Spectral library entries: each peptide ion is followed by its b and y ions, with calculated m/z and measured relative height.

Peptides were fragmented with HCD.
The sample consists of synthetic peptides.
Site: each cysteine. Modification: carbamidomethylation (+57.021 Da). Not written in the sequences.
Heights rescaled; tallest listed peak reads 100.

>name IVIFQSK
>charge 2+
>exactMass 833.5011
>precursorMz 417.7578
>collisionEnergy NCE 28
|mass/charge|norm. int.|Annotation|
|-----|-----|-----|
|622.3559|100|y(5)|
|213.1598|31|b(2)|
|509.2718|27|y(4)|
|721.4243|25|y(6)|
|362.2034|8|y(3)|
|234.1448|6|y(2)|
|311.6816|3|y(5)^2+|
|147.1128|3|y(1)|
|361.2158|1|y(6)^2+|
|326.2438|1|b(3)|

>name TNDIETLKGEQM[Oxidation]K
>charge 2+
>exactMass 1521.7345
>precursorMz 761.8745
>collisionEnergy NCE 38
|mass/charge|norm. int.|Annotation|
|-----|-----|-----|
|331.1248|100|b(3)|
|216.0979|31|b(2)|
|608.2708|18|y(5)|
|736.3658|12|y(6)|
|147.1128|10|y(1)|
|294.1482|9|y(2)|
|950.4976|9|y(8)|
|1079.5402|9|y(9)|
|444.2089|7|b(4)|
|849.4499|5|y(7)|
|422.2068|3|y(3)|
|573.2515|3|b(5)|
|540.2737|3|y(9)^2+|
|1101.5422|1|b(10)|
|1192.6241|1|y(10)|
|787.3832|1|b(7)|
|972.4996|1|b(9)|
|551.2494|1|y(4)|
|674.2991|1|b(6)|
|1307.6511|1|y(11)|
|596.8157|1|y(10)^2+|

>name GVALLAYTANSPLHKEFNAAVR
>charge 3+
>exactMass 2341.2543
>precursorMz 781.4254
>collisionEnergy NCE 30
|mass/charge|norm. int.|Annotation|
|-----|-----|-----|
|944.9869|100|y(17)^2+|
|228.1343|87|b(3)|
|909.4683|82|y(16)^2+|
|1001.5289|63|y(18)^2+|
|827.9366|57|y(15)^2+|
|341.2183|36|b(4)|
|175.1190|33|y(1)|
|777.4128|32|y(14)^2+|
|157.0972|31|b(2)|
|641.3568|25|y(11)^2+|
|934.5105|23|y(8)|
|806.4155|18|y(7)|
|1281.7062|16|y(11)|
|536.2883|15|y(9)^2+|
|741.8942|15|y(13)^2+|
|684.8727|13|y(12)^2+|
|1071.5695|13|y(9)|
|677.3729|13|y(6)|
|1058.0709|12|y(19)^2+|
|454.3024|11|b(5)|
|1368.7383|8|y(12)|
|530.3045|6|y(5)|
|345.2245|6|y(3)|

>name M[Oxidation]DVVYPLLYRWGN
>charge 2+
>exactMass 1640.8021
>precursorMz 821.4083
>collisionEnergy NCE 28
|mass/charge|norm. int.|Annotation|
|-----|-----|-----|
|362.1380|100|b(3)|
|1018.5469|94|y(8)|
|1181.6102|49|y(9)|
|263.0696|43|b(2)|
|461.2065|30|b(4)|
|1280.6786|27|y(10)|
|695.3260|12|y(5)|
|808.4100|7|y(6)|
|532.2626|6|y(4)|
|624.2698|6|b(5)|
|921.4941|4|y(7)|
|1379.7471|4|y(11)|
|509.7771|4|y(8)^2+|
|591.3087|3|y(9)^2+|
|376.1616|2|y(3)|
|1494.7739|1|y(12)|
|133.0608|1|y(1)|
|1266.6552|1|b(10)|
|947.4907|1|b(8)|
|190.0822|1|y(2)|
|834.4066|1|b(7)|

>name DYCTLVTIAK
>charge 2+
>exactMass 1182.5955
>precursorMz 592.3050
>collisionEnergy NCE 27
|mass/charge|norm. int.|Annotation|
|-----|-----|-----|
|905.5125|100|y(8)|
|745.4818|84|y(7)|
|453.2599|48|y(8)^2+|
|644.4341|37|y(6)|
|279.0975|33|b(2)|
|531.3501|33|y(5)|
|432.2816|29|y(4)|
|439.1282|21|b(3)|
|218.1499|16|y(2)|
|331.2340|8|y(3)|
|147.1128|7|y(1)|
|534.7916|5|y(9)^2+|
|540.1759|4|b(4)|
|653.2599|4|b(5)|
|752.3284|2|b(6)|
|853.3760|1|b(7)|
|1068.5758|1|y(9)|